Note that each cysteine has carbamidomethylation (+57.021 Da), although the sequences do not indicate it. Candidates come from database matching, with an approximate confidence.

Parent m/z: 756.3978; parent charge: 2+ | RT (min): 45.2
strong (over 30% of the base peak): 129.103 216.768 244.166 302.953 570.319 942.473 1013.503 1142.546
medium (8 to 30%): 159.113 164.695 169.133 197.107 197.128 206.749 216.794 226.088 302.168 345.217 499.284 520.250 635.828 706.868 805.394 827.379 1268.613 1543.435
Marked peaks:
244.166: y(2) +PK
345.217: y(3) +T
942.473: y(8)
1013.503: y(9) +A
1142.546: y(10) +E
635.828: y(11)^2+ +K
499.284: b(5)
570.319: b(6) +A
1268.613: b(12)
129.103: y(1)-H2O
Candidate: AGLKEAPEGWQTPK, probability 0.90
PTMs: none
Chemical formula: C68H106N18O21
Theoretical neutral mass: 1510.7780 Da
Mass error: +2.0 ppm
From protein: Small ribosomal subunit protein mS38 (AURKAIP1, Q9NWT8)
Protein's organism: Homo sapiens

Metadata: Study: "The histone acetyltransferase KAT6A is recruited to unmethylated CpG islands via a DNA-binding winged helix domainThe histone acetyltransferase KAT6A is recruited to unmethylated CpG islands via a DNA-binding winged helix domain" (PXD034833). The sample was prepared from Homo sapiens. Conditions of this sample: strain: HEK293; material: cells; extract: FLAG immunoprecipitation. The protein sample was treated with trypsin for digestion. Mass spectrometer Q Exactive HF, fragmentation HCD.